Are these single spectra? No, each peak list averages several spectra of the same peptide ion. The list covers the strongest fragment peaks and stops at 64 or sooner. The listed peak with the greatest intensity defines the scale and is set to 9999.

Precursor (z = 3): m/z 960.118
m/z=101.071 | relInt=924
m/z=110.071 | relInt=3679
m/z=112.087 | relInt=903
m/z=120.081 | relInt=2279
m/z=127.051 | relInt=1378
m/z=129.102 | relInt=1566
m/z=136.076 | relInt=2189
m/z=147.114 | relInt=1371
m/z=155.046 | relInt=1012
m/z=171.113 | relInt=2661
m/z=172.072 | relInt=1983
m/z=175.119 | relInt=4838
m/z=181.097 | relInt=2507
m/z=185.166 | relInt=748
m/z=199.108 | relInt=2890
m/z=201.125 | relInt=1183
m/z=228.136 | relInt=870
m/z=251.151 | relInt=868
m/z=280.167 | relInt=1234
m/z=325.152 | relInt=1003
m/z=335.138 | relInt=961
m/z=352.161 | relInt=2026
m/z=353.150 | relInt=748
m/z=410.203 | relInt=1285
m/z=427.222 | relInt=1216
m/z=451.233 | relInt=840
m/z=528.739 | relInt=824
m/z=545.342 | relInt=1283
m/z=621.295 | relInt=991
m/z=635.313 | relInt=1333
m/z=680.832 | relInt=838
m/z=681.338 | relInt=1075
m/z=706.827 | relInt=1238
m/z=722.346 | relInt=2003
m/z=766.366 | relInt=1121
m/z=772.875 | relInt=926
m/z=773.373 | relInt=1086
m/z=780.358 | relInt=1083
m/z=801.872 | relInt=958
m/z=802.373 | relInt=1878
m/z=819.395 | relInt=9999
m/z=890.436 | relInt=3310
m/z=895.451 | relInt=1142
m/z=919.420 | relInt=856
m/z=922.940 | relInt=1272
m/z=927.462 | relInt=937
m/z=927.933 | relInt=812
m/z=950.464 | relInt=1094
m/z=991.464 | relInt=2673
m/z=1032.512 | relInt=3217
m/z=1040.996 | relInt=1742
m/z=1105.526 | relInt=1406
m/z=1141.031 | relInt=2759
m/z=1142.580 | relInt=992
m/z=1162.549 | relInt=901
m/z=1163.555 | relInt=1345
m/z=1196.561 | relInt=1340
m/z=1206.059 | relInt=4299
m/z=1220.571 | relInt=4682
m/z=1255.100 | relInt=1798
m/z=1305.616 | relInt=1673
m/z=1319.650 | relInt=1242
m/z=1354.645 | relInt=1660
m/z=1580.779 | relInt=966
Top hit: GNPTVEAEVHLEGGFVGMAAAPSGASTGSR and a sodium ion in place of a proton (+21.982 Da), position not fixed by the fragments, 99%
Species: Escherichia coli
Fragment matches: y1 175.119 | y7 635.313 | y8 722.346 | y9 819.395 | y9(2+) 410.203 | y10 890.436 | y12 1032.512 | y13 1163.555 | y14 1220.571 | y15 1319.650 | y18 1580.779 | y20(2+) 922.940 | y21(2+) 991.464 | y22(2+) 1040.996 | y23(2+) 1105.526 | y24(2+) 1141.031 | y26(2+) 1255.100 | y27(2+) 1305.616 | b2 172.072 | b14(2+) 706.827 | b15(2+) 780.358 | y9-17 802.373 | y25-18(2+) 1196.561 | b2-17 155.046 | b4-18 352.161 | b4-17 353.150 | b5-18 451.233 | int PT-28 171.113 | int PT-18 181.097 | int PT 199.108 | int TV 201.125 | int HL 251.151 | int PTVE 427.222 | imm(H) 110.071 | imm(R-17) 112.087 | imm(F) 120.081

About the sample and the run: The analysed material came from Escherichia coli. Fragmentation | HCD.